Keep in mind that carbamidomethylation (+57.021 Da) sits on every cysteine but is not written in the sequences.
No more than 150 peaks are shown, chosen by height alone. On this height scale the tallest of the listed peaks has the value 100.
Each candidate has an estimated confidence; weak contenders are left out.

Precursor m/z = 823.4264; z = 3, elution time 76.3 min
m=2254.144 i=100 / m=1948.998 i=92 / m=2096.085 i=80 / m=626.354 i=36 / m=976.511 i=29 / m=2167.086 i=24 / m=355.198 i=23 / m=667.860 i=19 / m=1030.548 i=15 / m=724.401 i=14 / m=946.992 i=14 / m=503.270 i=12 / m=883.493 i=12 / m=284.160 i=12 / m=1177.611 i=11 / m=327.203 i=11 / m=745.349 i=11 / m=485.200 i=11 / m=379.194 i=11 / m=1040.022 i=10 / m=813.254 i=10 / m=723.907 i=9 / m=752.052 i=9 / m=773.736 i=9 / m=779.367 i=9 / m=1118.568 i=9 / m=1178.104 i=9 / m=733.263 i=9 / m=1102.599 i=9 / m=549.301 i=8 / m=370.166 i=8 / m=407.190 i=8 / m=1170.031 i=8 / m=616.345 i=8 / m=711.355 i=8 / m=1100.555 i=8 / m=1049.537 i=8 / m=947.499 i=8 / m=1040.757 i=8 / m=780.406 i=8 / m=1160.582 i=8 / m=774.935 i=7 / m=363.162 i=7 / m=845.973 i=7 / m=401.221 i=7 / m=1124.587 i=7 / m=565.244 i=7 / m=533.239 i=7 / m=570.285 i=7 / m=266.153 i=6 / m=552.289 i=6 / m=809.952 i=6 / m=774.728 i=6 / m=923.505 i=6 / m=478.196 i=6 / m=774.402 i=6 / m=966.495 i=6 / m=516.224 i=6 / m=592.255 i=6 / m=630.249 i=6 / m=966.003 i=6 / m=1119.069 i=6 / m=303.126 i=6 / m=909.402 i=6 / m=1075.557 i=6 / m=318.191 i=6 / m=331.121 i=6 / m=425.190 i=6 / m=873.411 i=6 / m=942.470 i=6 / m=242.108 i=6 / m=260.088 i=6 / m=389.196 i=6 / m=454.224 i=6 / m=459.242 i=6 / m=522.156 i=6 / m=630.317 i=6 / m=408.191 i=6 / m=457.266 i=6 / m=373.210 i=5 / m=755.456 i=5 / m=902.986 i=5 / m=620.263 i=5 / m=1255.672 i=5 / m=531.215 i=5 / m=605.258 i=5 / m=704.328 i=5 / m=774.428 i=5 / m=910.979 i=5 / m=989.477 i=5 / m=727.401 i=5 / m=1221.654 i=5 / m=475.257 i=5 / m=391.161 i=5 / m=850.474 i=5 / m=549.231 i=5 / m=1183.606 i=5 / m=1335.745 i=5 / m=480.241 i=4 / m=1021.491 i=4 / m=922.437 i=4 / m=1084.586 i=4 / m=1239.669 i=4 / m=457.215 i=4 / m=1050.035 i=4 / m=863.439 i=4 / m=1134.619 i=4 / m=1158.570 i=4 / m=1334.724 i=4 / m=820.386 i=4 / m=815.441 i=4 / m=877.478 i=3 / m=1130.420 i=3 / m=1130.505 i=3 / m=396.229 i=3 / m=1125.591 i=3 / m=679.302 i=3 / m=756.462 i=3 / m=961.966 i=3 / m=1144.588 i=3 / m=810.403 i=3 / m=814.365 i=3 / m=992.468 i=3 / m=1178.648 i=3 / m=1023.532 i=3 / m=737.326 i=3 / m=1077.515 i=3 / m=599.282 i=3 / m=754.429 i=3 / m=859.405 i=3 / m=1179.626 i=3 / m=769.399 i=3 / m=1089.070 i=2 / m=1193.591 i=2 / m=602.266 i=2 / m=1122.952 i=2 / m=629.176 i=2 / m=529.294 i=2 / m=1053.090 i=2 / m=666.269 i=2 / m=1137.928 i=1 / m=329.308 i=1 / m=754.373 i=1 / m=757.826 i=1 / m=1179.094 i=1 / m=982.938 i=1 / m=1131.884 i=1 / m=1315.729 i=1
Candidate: ITSAFGSDAATIGVFFEKPPVEGK (confidence 0.99)
PTMs: none; Monoisotopic mass: 2467.2635 Da; Error: -2.5 ppm; Bonds covered: 14 of 23; Protein's organism: Flavobacterium johnsoniae
Fragment annotation:
m/z 260.088: GSD internal
m/z 284.160: b_3-H2O
m/z 355.198: b_4-H2O
m/z 373.210: b_4
m/z 529.294: y_5
m/z 626.354: y_6
m/z 723.907: y_13++
m/z 752.052: y_22+++
m/z 774.428: y_14++
m/z 774.935: y_14++ 13C
m/z 779.367: b_8
m/z 809.952: y_15++
m/z 883.493: y_8
m/z 902.986: y_17++
m/z 961.966: b_19-NH3++
m/z 966.003: y_19-H2O++
m/z 1030.548: y_9
m/z 1040.022: y_20-NH3++
m/z 1075.557: y_21-NH3++
m/z 1118.568: y_22-H2O++
m/z 1119.069: y_22-H2O++ 13C
m/z 1124.587: b_22-NH3++
m/z 1160.582: y_10-NH3
m/z 1177.611: y_10
m/z 1315.729: y_12-H2O
m/z 1948.998: y_19
m/z 2096.085: y_20
m/z 2167.086: y_21
m/z 2254.144: y_22

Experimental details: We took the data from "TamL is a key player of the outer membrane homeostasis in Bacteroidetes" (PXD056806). Biological source: Flavobacterium johnsoniae. Conditions of this sample: medium: CYE medium. The digest was prepared with trypsin. For these measurements the instrument was timsTOF Pro.